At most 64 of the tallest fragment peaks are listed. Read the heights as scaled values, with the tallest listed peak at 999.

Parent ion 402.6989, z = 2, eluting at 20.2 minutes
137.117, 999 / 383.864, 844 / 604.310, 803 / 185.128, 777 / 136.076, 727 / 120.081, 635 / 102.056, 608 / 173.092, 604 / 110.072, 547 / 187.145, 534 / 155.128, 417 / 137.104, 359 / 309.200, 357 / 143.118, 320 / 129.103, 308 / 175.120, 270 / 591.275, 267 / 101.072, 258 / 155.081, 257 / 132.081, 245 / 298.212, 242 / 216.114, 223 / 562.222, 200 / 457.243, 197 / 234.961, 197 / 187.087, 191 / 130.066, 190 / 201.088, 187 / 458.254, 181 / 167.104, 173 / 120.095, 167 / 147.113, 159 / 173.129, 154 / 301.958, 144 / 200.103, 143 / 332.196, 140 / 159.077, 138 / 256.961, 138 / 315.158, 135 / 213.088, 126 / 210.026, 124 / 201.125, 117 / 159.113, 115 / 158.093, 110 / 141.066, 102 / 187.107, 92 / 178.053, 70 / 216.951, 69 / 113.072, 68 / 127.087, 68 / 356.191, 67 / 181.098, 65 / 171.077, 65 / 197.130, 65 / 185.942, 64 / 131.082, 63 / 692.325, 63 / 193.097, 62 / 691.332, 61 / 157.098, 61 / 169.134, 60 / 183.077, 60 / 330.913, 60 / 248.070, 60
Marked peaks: 102.06 immonium E; 120.08 immonium F; 173.09 a2; 183.08 b2-H2O; 185.13 y1; 201.09 b2; 332.20 y2; 604.31 y5
Top hit: AEGTNFR(+10.01) (prob. 90%)
Molecular formula: C27[13C]6H51N7[15N]4O12
Monoisotopic mass: 803.3801 Da
Intensity explained: 25%
Cleavages seen: 3 of 6
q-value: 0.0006
Neutral mass: 803.383 Da

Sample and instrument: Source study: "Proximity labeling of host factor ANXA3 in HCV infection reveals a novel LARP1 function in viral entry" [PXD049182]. Sample details: organism: Homo sapiens; hepatitis C virus; strain: Huh7.5; material: cell lysate streptavidin pull-down; extract: biotinylated proteins, streptavidin enrichment, in-gel trypsin digest. Digested with trypsin. Recorded with HCD fragmentation (instrument: Q Exactive).